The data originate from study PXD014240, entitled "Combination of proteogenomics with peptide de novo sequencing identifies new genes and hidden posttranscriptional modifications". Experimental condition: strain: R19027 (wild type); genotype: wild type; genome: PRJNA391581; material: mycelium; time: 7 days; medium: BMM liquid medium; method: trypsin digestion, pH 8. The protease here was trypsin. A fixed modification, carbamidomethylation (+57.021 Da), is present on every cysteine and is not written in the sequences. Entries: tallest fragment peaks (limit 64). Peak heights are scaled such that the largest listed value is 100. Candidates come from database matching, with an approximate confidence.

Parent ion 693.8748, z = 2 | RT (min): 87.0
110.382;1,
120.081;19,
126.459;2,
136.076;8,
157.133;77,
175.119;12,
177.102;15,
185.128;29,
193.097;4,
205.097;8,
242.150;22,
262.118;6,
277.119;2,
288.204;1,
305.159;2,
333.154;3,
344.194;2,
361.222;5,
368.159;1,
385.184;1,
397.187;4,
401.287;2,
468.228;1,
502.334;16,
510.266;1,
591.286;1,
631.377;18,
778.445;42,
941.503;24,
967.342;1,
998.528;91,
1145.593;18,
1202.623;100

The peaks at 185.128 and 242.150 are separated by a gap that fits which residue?
gap=57.022; residue=glycine (G); residue mass=57.021

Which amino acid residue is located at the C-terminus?
Arginine (R)

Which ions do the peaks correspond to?
immonium F: 120.081
immonium Y: 136.076
a2: 157.133
y1: 175.119
GF-28 internal: 177.102
b2: 185.128
GF internal: 205.097
b3: 242.150
GFG internal: 262.118
FE internal: 277.119
y2: 288.204
FGY internal: 368.159
y3: 401.287
y4: 502.334
y5: 631.377
y6: 778.445
y7: 941.503
y8: 998.528
y9: 1145.593
y10: 1202.623

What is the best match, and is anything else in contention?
{"AIGFGYFETLIR": 0.99}

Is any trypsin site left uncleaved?
None.